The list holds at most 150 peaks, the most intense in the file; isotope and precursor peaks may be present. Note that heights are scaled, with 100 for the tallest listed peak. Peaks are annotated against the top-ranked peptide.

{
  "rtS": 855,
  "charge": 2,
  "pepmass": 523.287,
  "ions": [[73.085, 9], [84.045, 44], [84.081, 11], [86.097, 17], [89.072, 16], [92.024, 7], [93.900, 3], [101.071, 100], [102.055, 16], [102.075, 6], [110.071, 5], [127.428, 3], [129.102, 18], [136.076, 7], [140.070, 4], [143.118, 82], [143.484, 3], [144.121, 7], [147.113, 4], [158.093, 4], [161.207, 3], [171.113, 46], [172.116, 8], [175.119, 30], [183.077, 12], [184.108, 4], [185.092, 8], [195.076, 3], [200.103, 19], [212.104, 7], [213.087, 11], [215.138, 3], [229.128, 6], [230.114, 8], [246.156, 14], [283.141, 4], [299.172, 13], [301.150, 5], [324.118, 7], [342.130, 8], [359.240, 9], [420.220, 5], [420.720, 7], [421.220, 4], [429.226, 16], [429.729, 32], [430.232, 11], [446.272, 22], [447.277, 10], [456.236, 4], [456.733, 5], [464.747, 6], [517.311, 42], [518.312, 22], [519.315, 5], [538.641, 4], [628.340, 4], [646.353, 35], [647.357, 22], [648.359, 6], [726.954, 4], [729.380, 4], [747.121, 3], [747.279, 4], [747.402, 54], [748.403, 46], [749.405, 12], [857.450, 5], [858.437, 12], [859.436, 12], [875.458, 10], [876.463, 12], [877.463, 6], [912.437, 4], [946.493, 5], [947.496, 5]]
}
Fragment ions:
175.119  y1
246.156  y2
359.240  y3
446.272  y4
517.311  y5
646.353  y6
747.402  y7
875.458  y8
946.493  y9
171.113  b2
299.172  b3
158.093  y1-NH3
229.128  y2-NH3
628.340  y6-H2O
857.450  y8-H2O
858.437  y8-NH3
429.226  y8-H2O²⁺
464.747  y9-H2O²⁺
143.118  a2
200.103  internal-AQ
212.104  internal-QT-H2O
230.114  internal-QT
283.141  internal-AQT-H2O
301.150  internal-AQT
84.045  Imm-E-H2O
86.097  Imm-L/I
101.071  Imm-Q
102.055  Imm-E
102.075  Imm-Q+i
144.121  a2+i
172.116  b2+i
447.277  y4+i
518.312  y5+i
519.315  y5+2i
647.357  y6+i
648.359  y6+2i
748.403  y7+i
749.405  y7+2i
859.436  y8-NH3+i
947.496  y9+i
Leading candidate: VAQTEASLAR
How sure: confident, 99%
Also possible: n/a
Share of listed intensity explained: 76%
Bond coverage: 9 of 9
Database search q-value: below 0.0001
Organism: Diaphorina citri
Neutral mass: 1044.559 Da

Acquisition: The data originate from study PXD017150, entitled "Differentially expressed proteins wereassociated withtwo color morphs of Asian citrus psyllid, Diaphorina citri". The analysed material came from Diaphorina citri. The study compares protein profiles of blue and non-blue (gray and yellow) color morphs of the Asian citrus psyllid, which differ in flight capacity and in how efficiently they transmit the Huanglongbing-associated bacterium. It also asks how infection with that bacterium changes the abundance of immunity-related proteins in each morph. Peptides were generated by digestion with trypsin. Spectra were acquired on Q Exactive.